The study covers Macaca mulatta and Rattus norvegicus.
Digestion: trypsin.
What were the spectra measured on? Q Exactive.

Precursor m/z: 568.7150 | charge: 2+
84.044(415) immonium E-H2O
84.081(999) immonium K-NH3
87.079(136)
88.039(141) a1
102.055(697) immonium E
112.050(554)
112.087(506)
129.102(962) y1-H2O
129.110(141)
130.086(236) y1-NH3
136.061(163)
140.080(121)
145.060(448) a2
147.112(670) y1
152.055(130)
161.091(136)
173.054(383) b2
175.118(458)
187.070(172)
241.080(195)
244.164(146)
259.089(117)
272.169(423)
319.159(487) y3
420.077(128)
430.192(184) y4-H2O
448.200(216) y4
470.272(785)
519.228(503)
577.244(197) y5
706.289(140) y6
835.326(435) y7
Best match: DGEEEEEGDK, probability 99%
Molecular formula: C43H65N11O25; Precursor mass error: +0.1 ppm; Measured neutral mass: 1135.415 Da; Residues the ladder does not order: D1-G2, G8-D9